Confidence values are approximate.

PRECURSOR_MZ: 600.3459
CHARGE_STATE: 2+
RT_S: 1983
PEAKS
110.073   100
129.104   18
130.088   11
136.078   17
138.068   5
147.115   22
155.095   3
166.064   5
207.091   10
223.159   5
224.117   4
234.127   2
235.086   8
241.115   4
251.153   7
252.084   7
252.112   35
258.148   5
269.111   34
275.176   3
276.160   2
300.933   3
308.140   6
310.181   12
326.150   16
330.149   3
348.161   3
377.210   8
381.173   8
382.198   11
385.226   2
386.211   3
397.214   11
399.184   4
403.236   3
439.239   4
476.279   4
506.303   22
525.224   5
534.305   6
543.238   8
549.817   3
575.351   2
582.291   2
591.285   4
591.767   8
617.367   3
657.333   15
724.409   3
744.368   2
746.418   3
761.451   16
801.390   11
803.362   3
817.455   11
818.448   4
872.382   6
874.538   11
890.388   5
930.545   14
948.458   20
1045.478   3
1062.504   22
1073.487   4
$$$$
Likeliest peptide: TSHISVVVTEK
P(correct): 99%
Molecular formula: C52H90N14O18
Theoretical neutral mass: 1198.6558 Da
Error: +17.9 ppm
Intensity explained: 41%
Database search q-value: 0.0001
Order taken from the database: S5-V6
Assigned peaks: 147.115 is y1, 276.160 is y2, 377.210 is y3, 476.279 is y4, 575.351 is y5, 761.451 is y7, 874.538 is y8, 506.303 is y9 2+, 549.817 is y10 2+, 326.150 is b3, 439.239 is b4, 724.409 is b7, 129.104 is y1-H2O, 130.088 is y1-NH3, 258.148 is y2-H2O, 308.140 is b3-H2O, 403.236 is b8-H2O 2+, 110.073 is immonium H
Likely co-fragmented peptide: HNFGSPYSYK (2+, m/z 600.29): 252.112 is b2, 310.181 is y2, 397.214 is y3, 399.184 is b3, 543.238 is b5, 657.333 is y5, 744.368 is y6, 801.390 is y7, 803.362 is b7, 890.388 is b8, 948.458 is y8, 1062.504 is y9

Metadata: Conditions of this sample: material: bacterial cells; medium: meat simulation medium; time: exponential growth phase. Protease: trypsin. Fragmentation was carried out by HCD, with Q Exactive HF-X as the instrument.